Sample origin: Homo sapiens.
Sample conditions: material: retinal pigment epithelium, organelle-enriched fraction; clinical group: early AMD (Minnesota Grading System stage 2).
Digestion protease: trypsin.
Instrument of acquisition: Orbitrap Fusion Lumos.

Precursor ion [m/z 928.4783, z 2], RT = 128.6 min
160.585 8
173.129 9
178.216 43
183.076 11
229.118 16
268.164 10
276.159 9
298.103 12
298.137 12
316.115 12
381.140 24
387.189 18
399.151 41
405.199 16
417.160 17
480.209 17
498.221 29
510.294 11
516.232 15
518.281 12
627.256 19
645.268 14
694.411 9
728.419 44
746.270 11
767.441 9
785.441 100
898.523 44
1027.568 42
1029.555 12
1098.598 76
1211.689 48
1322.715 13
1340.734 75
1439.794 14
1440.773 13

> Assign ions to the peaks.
[(183.076, "b2-H2O"), (229.118, "int VE"), (268.164, "int LGP"), (276.159, "y2"), (298.103, "b3-H2O"), (316.115, "b3"), (387.189, "y3-H2O"), (399.151, "b4-H2O"), (405.199, "y3"), (417.160, "b4"), (498.221, "b5-H2O"), (516.232, "b5"), (518.281, "y4"), (627.256, "b6-H2O"), (645.268, "b6"), (728.419, "y6"), (767.441, "y7-H2O"), (785.441, "y7"), (898.523, "y8"), (1027.568, "y9"), (1098.598, "y10"), (1211.689, "y11"), (1322.715, "y12-H2O"), (1340.734, "y12"), (1439.794, "y13")]

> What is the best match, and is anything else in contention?
EADTVELAELGPLLEEK
Match confidence: very strong

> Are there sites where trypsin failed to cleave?
The peptide contains none.

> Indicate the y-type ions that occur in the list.
y2, y3, y4, y6, y7, y8, y9, y10, y11, y12 and y13.